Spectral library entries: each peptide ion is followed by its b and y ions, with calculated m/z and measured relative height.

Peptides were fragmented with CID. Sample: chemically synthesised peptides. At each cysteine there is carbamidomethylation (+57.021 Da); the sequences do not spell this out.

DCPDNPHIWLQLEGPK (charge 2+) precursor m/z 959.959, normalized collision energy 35
[276.065 1] (b2)
[301.187 4] (y3)
[373.118 1] (b3)
[430.230 2] (y4)
[475.195 1] (b8 2+)
[488.145 1] (b4)
[542.313 1] (y9 2+)
[543.314 4] (y5)
[568.235 1] (b9 2+)
[602.188 3] (b5)
[610.843 8] (y10 2+)
[624.777 1] (b10 2+)
[659.369 6] (y11 2+)
[671.372 6] (y6)
[699.240 6] (b6)
[716.391 6] (y12 2+)
[745.348 1] (b12 2+)
[773.904 5] (y13 2+)
[784.456 10] (y7)
[809.870 1] (b13 2+)
[822.431 57] (y14 2+)
[836.299 5] (b7)
[838.380 1] (b14 2+)
[886.907 1] (b15 2+)
[902.446 100] (y15 2+)
[949.383 10] (b8)
[970.536 32] (y8)
[1083.620 15] (y9)
[1135.463 4] (b9)
[1220.679 6] (y10)
[1248.547 4] (b10)
[1317.731 36] (y11)
[1376.605 3] (b11)
[1431.774 4] (y12)
[1489.689 2] (b12)
[1546.801 2] (y13)
[1618.732 6] (b13)
[1643.854 3] (y14)
[1675.753 1] (b14)
[1772.806 1] (b15)

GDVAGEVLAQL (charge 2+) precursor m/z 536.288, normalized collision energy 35
[173.056 2] (b2)
[260.160 29] (y2)
[272.124 13] (b3)
[331.198 47] (y3)
[343.161 14] (b4)
[400.183 11] (b5)
[444.282 100] (y4)
[529.225 96] (b6)
[543.350 72] (y5)
[628.294 96] (b7)
[672.393 7] (y6)
[729.414 30] (y7)
[741.378 48] (b8)
[800.451 16] (y8)
[812.415 42] (b9)
[899.520 2] (y9)
[940.473 49] (b10)
[1014.547 1] (y10)

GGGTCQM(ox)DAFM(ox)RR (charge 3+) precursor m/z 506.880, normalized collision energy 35
[172.072 3] (b3)
[175.119 2] (y1)
[239.631 1] (y3 2+)
[273.119 10] (b4)
[313.166 3] (y4 2+)
[331.220 1] (y2)
[348.684 39] (y5 2+)
[406.198 8] (y6 2+)
[433.150 5] (b5)
[478.255 3] (y3)
[479.715 100] (y7 2+)
[543.745 52] (y8 2+)
[561.209 2] (b6)
[623.760 84] (y9 2+)
[674.284 28] (y10 2+)
[696.361 3] (y5)
[702.794 56] (y11 2+)
[708.244 1] (b7)
[731.305 2] (y12 2+)
[811.388 1] (y6)
[823.271 6] (b8)
[894.308 1] (b9)
[958.423 1] (y7)